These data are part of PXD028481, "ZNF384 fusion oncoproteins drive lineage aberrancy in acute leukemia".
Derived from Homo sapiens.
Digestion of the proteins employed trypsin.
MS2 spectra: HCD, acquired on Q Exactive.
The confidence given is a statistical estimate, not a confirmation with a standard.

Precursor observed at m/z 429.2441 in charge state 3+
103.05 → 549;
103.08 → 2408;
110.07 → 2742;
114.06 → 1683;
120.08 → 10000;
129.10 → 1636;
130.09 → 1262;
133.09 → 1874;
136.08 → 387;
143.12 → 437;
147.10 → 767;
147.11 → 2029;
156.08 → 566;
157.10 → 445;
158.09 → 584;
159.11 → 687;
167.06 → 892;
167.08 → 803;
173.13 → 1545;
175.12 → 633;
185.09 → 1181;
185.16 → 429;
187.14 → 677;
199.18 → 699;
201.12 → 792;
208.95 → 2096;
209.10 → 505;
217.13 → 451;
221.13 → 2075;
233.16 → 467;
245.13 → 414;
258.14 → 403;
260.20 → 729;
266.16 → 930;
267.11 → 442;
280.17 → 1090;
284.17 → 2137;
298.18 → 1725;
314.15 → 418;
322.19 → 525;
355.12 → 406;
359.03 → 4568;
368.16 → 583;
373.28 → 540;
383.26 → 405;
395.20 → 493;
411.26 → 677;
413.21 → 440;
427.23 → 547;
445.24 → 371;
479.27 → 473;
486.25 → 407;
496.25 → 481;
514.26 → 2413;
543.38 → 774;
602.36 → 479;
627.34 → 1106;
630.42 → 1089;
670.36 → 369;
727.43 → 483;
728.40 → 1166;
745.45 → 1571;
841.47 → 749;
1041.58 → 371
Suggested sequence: FPSLLTLTEHK
Chance of being right: 99%
PTMs: none
Calculated mass: 1284.7078 Da
Bonds covered: 8 of 10
Residues whose order the peaks leave open: F1-P2, S3-L4
What each peak is: [(120.08, "imm. F"), (110.07, "imm. H"), (514.26, "y4"), (284.17, "y2"), (147.11, "y1"), (298.18, "internal PSL"), (129.10, "y1-H2O"), (130.09, "y1-NH3"), (728.40, "y6"), (627.34, "y5"), (280.17, "internal PSL-H2O"), (266.16, "y2-H2O"), (841.47, "y7"), (411.26, "internal PSLL"), (368.16, "internal TEH"), (427.23, "b4-H2O"), (395.20, "y3-H2O"), (496.25, "y4-H2O"), (217.13, "a2"), (413.21, "y3"), (314.15, "b3-H2O"), (245.13, "b2"), (445.24, "b4"), (1041.58, "y9")]